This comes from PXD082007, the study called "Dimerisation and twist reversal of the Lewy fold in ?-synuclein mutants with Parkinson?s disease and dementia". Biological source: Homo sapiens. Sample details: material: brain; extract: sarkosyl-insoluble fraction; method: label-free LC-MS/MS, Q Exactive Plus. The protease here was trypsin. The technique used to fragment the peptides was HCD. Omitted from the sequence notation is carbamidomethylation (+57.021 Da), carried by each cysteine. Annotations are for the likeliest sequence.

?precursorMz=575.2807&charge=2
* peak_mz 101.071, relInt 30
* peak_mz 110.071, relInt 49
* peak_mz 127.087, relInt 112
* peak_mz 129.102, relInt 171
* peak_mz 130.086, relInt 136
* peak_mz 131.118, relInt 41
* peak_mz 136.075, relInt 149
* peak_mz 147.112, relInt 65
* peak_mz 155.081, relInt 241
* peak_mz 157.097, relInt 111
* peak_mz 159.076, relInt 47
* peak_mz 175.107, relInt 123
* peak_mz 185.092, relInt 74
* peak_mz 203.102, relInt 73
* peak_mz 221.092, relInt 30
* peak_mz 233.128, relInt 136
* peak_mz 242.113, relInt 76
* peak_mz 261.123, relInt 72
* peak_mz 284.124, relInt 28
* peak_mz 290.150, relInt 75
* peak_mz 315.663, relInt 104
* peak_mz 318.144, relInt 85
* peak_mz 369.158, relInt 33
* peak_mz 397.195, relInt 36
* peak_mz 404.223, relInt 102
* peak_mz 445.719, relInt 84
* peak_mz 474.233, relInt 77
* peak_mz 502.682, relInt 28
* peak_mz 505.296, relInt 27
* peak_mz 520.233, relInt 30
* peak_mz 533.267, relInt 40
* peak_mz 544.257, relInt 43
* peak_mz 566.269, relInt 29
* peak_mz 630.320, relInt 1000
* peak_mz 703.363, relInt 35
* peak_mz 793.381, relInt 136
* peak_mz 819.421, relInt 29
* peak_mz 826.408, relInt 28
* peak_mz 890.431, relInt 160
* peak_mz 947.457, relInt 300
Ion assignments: imm Q at 101.071 | internal-GP-CO at 127.087 | imm Y at 136.075 | internal-GP at 155.081 | internal-TG at 159.076 | a2 at 175.107 | b2-H2O at 185.092 | b2 at 203.102 | internal-PY-CO at 233.128 | b3-H2O at 242.113 | internal-PY at 261.123 | y5++ at 315.663 | internal-GPY at 318.144 | y6++ at 397.195 | y3 at 404.223 | y7++ at 445.719 | y8++ at 474.233 | b5 at 520.233 | y4 at 533.267 | prec-H2O++ at 566.269 | y5 at 630.320 | y6 at 793.381 | y7 at 890.431 | y8 at 947.457
What it could be: {"TTGPYPETRQ": 0.99}
Mods: none | Calculated monoisotopic mass: 1148.5462 Da | Precursor mass error: +0.6 ppm | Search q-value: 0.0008 | Cleavage: one end was not made by the enzyme | Order taken from the database: T8-Q10